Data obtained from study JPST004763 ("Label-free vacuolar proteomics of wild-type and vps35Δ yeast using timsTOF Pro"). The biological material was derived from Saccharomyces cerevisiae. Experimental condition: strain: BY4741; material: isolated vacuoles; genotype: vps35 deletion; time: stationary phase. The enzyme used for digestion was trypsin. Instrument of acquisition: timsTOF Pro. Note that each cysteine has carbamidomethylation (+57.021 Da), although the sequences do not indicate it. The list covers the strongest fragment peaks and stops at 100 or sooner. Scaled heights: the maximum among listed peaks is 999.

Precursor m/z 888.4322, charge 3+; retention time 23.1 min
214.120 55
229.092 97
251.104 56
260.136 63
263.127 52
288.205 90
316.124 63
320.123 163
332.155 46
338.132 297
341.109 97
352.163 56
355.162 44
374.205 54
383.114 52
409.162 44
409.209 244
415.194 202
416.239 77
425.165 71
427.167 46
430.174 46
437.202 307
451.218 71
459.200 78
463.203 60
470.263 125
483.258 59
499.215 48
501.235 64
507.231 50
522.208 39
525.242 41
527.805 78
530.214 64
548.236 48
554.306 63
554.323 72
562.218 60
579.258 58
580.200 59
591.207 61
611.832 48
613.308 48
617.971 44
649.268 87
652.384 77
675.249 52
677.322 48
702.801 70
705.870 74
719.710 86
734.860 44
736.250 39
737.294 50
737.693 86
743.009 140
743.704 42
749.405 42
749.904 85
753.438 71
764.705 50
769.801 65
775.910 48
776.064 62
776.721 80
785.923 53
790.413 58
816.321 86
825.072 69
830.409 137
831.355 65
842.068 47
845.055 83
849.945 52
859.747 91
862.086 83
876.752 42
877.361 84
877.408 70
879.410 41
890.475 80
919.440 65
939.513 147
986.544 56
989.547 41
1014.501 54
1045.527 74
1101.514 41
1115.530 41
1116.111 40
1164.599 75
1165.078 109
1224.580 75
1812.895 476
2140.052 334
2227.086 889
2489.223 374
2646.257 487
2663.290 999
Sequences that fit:
#1 SSYVSNNVDEAASTWIWTVHQLR (confidence 90%)
Formula: C118H175N33O38
Theoretical neutral mass: 2662.2776 Da
Mass error: -1.1 ppm
Explained intensity: 48%
Taxon: Saccharomyces cerevisiae
Precursor neutral mass: 2662.275 Da
Peak identities: y2 (288.205), internal SNN (316.124), b3-H2O (320.123), b3 (338.132), a4 (409.209), internal VSNN (415.194), b4 (437.202), y7²⁺ (470.263), y5 (652.384), y12²⁺ (749.405), y6 (753.438), y13-H2O²⁺ (775.910), y21³⁺ (830.409), y7 (939.513), b20-H2O²⁺ (1115.530), y15 (1812.895), y18 (2140.052), y19 (2227.086), y21 (2489.223), precursor (2663.290)